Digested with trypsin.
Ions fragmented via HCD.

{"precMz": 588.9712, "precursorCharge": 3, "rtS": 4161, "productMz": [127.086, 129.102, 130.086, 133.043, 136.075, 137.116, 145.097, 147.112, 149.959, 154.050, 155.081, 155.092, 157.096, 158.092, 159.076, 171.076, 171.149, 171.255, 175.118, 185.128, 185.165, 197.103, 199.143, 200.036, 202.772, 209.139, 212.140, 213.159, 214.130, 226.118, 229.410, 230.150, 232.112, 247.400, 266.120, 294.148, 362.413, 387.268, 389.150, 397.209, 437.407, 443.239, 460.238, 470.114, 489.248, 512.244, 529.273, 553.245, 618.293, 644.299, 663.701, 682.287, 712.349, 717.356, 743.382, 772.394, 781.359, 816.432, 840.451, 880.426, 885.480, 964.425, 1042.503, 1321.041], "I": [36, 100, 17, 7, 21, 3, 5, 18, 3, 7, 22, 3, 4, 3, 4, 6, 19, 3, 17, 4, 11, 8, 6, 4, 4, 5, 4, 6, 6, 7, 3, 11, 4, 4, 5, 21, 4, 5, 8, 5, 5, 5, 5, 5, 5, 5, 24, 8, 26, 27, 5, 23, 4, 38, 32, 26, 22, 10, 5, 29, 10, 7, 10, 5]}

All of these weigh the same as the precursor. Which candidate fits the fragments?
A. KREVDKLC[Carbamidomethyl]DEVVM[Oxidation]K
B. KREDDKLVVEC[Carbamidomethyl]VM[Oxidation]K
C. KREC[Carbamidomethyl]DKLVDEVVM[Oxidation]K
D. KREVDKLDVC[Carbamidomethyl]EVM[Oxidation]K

B, namely KREDDKLVVEC[Carbamidomethyl]VM[Oxidation]K.

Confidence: very strong
Peaks accounted for: y1 at 147.11 | y2 at 294.15 | y4 at 553.25 | y5 at 682.29 | y6 at 781.36 | y7 at 880.43 | b4 at 529.27 | b5 at 644.30 | b6 at 772.39 | b7 at 885.48 | b7++ at 443.24 | y1-H2O at 129.10 | y1-NH3 at 130.09 | y2-CH4SO at 230.15 | y4-CH4SO at 489.25 | y5-CH4SO at 618.29 | y6-CH4SO at 717.36 | y7-CH4SO at 816.43 | b4-NH3 at 512.24 | internal VEC[Carbamidomethyl] at 389.15 | C(cam) immonium at 133.04